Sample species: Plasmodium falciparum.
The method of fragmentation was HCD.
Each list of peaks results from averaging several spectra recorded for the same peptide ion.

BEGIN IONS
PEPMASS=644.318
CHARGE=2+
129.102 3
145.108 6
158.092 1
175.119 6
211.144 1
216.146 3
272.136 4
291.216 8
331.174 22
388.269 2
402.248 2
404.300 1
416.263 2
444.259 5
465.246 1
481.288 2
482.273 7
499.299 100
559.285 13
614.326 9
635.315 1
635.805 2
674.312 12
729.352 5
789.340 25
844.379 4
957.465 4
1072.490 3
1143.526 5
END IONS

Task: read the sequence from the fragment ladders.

The precursor ion (m/z 644.318, charge 2+) has a neutral mass of 1286.621 Da.

y ladder (C-terminus first), start = water + proton (19.018):
y1 175.119: +156.101 = R
y3 402.248: +227.129 = possibly A + R, or L/I + N, or Q + V
y4 499.299: +97.051 = P
y5 614.326: +115.027 = D
y6 729.352: +115.026 = D
y7 844.379: +115.027 = D
y8 957.465: +113.086 = L/I
y9 1072.490: +115.025 = D
Interval from the last y ion to the full peptide (MH+): 215.14 = A with the terminal +144.10

b ladder, starting at 1.007 for a proton, read from the N-terminus:
b1 216.146: +215.139 = A with the terminal +144.10
b2 331.174: +115.028 = D
b3 444.259: +113.085 = L/I
b4 559.285: +115.026 = D
b5 674.312: +115.027 = D
b6 789.340: +115.028 = D

From these steps alone: [+144.1021]-ADLDDDP[227.129]R. L = Leu or Ile.

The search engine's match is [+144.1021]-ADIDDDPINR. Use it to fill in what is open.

227.129 Da is IN, whose residues add up to 227.127.
Calculated mass 1286.622 Da; observed 1286.621 Da.

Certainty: confident, 99%
Explained peaks:
145.108	intact tag
158.092	y1-NH3+
175.119	y1+
211.144	int(PI)
216.146	b1+
272.136	y2-NH3+
331.174	b2+
402.248	y3+
416.263	a3+
444.259	b3+
481.288	y4-H2O+
482.273	y4-NH3+
499.299	y4+
559.285	b4+
614.326	y5+
635.315	p-H2O++
635.805	p-NH3++
674.312	b5+
729.352	y6+
789.340	b6+
844.379	y7+
957.465	y8+
1072.490	y9+